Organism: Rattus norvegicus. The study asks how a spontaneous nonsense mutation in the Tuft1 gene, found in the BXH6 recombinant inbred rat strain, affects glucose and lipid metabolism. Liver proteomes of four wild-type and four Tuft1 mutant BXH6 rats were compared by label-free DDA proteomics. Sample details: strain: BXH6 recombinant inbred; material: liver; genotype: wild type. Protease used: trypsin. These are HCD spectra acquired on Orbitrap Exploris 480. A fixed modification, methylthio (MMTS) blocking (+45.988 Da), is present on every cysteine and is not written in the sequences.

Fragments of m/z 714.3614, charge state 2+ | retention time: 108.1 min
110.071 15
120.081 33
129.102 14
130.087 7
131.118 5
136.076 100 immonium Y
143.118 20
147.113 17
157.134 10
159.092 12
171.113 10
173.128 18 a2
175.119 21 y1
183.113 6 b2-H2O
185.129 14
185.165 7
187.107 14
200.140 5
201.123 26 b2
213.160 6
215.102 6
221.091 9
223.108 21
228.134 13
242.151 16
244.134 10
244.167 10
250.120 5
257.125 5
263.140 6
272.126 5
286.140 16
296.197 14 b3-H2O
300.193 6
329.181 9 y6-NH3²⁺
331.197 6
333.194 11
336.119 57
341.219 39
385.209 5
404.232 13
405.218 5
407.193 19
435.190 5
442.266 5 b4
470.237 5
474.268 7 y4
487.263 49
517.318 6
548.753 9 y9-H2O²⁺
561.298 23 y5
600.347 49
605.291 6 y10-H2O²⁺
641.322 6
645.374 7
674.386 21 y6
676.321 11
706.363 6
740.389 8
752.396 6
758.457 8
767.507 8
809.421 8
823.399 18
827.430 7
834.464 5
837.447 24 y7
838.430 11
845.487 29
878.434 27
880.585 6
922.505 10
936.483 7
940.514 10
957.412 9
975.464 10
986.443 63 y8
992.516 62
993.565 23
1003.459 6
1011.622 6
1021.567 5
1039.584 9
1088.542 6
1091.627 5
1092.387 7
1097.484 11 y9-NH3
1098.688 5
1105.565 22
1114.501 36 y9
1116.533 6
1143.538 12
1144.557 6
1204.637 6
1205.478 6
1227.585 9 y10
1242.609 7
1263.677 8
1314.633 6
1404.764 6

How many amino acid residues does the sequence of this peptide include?
Residues: 12.

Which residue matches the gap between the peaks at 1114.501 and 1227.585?
The spacing comes out at 113.084. That corresponds to leucine or isoleucine (L/I), residue mass 113.084.

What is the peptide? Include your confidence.
LSIQCYLSALDR
Match probability: 0.99